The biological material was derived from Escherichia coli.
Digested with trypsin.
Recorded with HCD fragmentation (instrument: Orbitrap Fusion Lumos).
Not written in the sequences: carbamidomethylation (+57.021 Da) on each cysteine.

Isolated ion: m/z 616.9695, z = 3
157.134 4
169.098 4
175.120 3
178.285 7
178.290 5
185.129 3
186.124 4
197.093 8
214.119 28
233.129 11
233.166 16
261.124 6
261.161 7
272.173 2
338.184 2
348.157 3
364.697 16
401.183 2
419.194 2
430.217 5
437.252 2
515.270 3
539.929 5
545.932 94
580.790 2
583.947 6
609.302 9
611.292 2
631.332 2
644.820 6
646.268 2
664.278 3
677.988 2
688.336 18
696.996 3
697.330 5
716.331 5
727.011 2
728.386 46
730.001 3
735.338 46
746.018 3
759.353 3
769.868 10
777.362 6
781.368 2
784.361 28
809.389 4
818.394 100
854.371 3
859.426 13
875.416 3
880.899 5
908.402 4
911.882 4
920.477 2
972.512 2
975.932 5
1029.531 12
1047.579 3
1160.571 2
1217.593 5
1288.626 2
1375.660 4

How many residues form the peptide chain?
A total of 17 residues.

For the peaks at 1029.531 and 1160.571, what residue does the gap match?
The interval measures 131.040 and matches methionine (M), residue mass 131.040.

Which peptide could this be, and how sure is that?
VNPYSAGMGLMPGHVYR
ID confidence: 99%

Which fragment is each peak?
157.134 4 ?
169.098 4 ?
175.120 3 y1
178.285 7 ?
178.290 5 ?
185.129 3 ?
186.124 4 a2
197.093 8 b2-NH3
214.119 28 b2
233.129 11 int(PY-CO)
233.166 16 ?
261.124 6 int(PY)
261.161 7 ?
272.173 2 ?
338.184 2 y2
348.157 3 int(PYS)
364.697 16 y6++
401.183 2 ?
419.194 2 int(PYSA)
430.217 5 y7++
437.252 2 y3
515.270 3 y9++
539.929 5 ?
545.932 94 y15+++
580.790 2 y10++
583.947 6 y16+++
609.302 9 y11++
611.292 2 precursor-NH3+++
631.332 2 y5
644.820 6 y12++
646.268 2 ?
664.278 3 ?
677.988 2 ?
688.336 18 y13++
696.996 3 ?
697.330 5 ?
716.331 5 ?
727.011 2 ?
728.386 46 y6
730.001 3 ?
735.338 46 ?
746.018 3 ?
759.353 3 ?
769.868 10 y14++
777.362 6 ?
781.368 2 ?
784.361 28 ?
809.389 4 y15-H2O++
818.394 100 y15++
854.371 3 ?
859.426 13 y7
875.416 3 y16++
880.899 5 ?
908.402 4 ?
911.882 4 ?
920.477 2 ?
972.512 2 y8
975.932 5 ?
1029.531 12 y9
1047.579 3 ?
1160.571 2 y10
1217.593 5 y11
1288.626 2 y12
1375.660 4 y13